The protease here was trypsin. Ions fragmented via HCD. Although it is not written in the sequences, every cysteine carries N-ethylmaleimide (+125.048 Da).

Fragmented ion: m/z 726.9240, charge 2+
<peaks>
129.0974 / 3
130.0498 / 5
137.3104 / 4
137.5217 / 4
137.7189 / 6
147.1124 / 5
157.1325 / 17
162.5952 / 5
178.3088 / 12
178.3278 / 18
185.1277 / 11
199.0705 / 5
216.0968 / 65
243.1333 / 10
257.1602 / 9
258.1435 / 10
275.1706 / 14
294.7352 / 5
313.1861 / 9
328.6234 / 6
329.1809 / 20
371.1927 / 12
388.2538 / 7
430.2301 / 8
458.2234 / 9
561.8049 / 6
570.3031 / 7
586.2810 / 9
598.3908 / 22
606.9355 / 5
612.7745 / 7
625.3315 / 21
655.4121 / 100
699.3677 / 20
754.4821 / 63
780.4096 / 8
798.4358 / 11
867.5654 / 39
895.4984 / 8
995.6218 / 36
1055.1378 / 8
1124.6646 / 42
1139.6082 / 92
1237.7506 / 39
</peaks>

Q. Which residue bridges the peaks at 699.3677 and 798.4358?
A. Measured gap 99.0681 versus residue mass 99.0684: a match to valine (V).

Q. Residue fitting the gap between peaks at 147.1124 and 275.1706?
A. The peaks are 128.0582 apart, matching glutamine (Q) with residue mass 128.0586.

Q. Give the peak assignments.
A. y1 at 147.1124 | y2 at 275.1706 | y3 at 388.2538 | y5 at 598.3908 | y6 at 655.4121 | y7 at 754.4821 | y8 at 867.5654 | y9 at 995.6218 | y10 at 1124.6646 | y11 at 1237.7506 | b2 at 216.0968 | b3 at 329.1809 | b4 at 458.2234 | b5 at 586.2810 | b6 at 699.3677 | b7 at 798.4358 | y2-18 at 257.1602 | y2-17 at 258.1435 | b2-17 at 199.0705 | a4 at 430.2301 | internal LE at 243.1333 | internal QLE at 371.1927

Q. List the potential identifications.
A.
#1 SQLEQLVGPLIQK: very strong

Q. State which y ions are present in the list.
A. y1, y2, y3, y5, y6, y7, y8, y9, y10 and y11.

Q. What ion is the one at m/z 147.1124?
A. The m/z 147.1124 peak is y1, meaning the last residue (K), charge 1+.

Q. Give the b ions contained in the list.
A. b2, b3, b4, b5, b6 and b7.

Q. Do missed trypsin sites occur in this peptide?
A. Count: 0.